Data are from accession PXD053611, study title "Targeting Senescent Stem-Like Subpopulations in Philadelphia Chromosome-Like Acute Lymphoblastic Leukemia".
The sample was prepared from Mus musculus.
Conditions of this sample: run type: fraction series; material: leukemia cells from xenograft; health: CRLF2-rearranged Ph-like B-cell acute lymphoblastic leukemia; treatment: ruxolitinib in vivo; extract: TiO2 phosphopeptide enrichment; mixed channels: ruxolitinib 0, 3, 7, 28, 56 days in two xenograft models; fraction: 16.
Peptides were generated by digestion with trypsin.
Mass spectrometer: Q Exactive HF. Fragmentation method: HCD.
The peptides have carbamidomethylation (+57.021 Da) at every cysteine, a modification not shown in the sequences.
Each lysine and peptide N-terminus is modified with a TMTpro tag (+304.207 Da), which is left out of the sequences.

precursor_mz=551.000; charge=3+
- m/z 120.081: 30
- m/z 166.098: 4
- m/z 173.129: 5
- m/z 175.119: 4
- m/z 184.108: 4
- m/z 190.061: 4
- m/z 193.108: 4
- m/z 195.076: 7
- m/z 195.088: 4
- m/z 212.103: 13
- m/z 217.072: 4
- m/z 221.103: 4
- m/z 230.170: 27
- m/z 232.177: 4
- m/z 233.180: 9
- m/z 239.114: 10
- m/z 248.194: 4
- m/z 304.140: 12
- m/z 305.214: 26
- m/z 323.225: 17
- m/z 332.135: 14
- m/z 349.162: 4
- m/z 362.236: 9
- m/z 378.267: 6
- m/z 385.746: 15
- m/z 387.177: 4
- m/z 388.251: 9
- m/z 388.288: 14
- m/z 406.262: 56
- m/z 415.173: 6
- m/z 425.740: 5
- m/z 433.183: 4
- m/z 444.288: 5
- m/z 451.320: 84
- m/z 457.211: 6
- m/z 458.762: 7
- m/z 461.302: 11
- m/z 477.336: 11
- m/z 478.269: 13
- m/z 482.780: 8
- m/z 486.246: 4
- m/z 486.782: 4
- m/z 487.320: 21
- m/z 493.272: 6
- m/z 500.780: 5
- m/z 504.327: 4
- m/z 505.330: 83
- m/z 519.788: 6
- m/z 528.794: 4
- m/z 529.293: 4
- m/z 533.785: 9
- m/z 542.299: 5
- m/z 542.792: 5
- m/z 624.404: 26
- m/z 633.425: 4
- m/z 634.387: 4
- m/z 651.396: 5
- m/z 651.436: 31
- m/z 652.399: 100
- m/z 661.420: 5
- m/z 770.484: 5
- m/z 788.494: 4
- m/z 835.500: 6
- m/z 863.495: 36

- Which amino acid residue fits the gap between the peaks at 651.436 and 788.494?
  Spacing 137.058 -> histidine (H), residue mass 137.059.

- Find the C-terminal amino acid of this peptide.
  Lysine, K.

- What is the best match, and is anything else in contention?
  TVFPNHTVK 0.99

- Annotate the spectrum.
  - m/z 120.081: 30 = Imm-F
- m/z 166.098: 4 = n/a
- m/z 173.129: 5 = n/a
- m/z 175.119: 4 = n/a
- m/z 184.108: 4 = int. PN-CO
- m/z 190.061: 4 = n/a
- m/z 193.108: 4 = n/a
- m/z 195.076: 7 = n/a
- m/z 195.088: 4 = n/a
- m/z 212.103: 13 = int. PN
- m/z 217.072: 4 = n/a
- m/z 221.103: 4 = int. HT-H2O
- m/z 230.170: 27 = n/a
- m/z 232.177: 4 = n/a
- m/z 233.180: 9 = n/a
- m/z 239.114: 10 = int. HT
- m/z 248.194: 4 = n/a
- m/z 304.140: 12 = n/a
- m/z 305.214: 26 = cleaved tag
- m/z 323.225: 17 = n/a
- m/z 332.135: 14 = n/a
- m/z 349.162: 4 = int. PNH
- m/z 362.236: 9 = n/a
- m/z 378.267: 6 = a1
- m/z 385.746: 15 = y4-H2O(2+)
- m/z 387.177: 4 = n/a
- m/z 388.251: 9 = n/a
- m/z 388.288: 14 = n/a
- m/z 406.262: 56 = b1
- m/z 415.173: 6 = n/a
- m/z 425.740: 5 = n/a
- m/z 433.183: 4 = n/a
- m/z 444.288: 5 = n/a
- m/z 451.320: 84 = y1
- m/z 457.211: 6 = n/a
- m/z 458.762: 7 = n/a
- m/z 461.302: 11 = n/a
- m/z 477.336: 11 = a2
- m/z 478.269: 13 = n/a
- m/z 482.780: 8 = n/a
- m/z 486.246: 4 = n/a
- m/z 486.782: 4 = n/a
- m/z 487.320: 21 = b2-H2O
- m/z 493.272: 6 = n/a
- m/z 500.780: 5 = b6(2+)
- m/z 504.327: 4 = n/a
- m/z 505.330: 83 = b2
- m/z 519.788: 6 = n/a
- m/z 528.794: 4 = n/a
- m/z 529.293: 4 = n/a
- m/z 533.785: 9 = n/a
- m/z 542.299: 5 = b7-H2O(2+)
- m/z 542.792: 5 = b7-NH3(2+)
- m/z 624.404: 26 = a3
- m/z 633.425: 4 = y3-H2O
- m/z 634.387: 4 = b3-H2O
- m/z 651.396: 5 = n/a
- m/z 651.436: 31 = y3
- m/z 652.399: 100 = b3
- m/z 661.420: 5 = n/a
- m/z 770.484: 5 = y4-H2O
- m/z 788.494: 4 = y4
- m/z 835.500: 6 = a5
- m/z 863.495: 36 = b5

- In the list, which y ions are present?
  y1, y3 and y4.